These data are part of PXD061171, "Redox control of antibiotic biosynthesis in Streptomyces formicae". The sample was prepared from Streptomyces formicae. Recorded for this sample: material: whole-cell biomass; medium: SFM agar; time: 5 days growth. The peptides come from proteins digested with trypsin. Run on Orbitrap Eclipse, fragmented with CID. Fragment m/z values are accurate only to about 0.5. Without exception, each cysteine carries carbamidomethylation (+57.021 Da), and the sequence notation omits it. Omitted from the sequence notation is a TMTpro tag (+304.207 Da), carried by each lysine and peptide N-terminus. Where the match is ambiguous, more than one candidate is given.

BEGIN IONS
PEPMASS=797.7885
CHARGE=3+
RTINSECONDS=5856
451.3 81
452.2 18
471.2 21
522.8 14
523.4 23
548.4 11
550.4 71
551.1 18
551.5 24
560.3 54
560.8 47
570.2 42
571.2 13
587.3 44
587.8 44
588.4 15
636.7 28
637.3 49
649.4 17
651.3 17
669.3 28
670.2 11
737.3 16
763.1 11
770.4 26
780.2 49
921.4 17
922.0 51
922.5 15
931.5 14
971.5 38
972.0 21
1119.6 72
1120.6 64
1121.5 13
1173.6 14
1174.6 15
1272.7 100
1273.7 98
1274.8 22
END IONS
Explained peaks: 451.3: y1+ +K | 550.4: y2+ +V | 649.4: y3+ +V | 1119.6: y7+ | 560.3: y7++ | 931.5: b6+ | 1173.6: b8+ +LE | 587.8: b8++ | 1272.7: b9+ +V | 637.3: b9++ | 922.0: b14++ | 971.5: b15++ +V | 452.2: y1+ iso1 | 1120.6: y7+ iso1 | 1273.7: b9+ iso1
First choice: LDAVLDLEVPEDEVVK
Estimated probability: 90%
Formula: C95[13C]14H181N19[15N]4O35
Matched intensity: 58%
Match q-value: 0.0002
Protein match: Adenylate kinase (adk, A0ABY3WJ06)
Location: 107-122
Taxon: Streptomyces formicae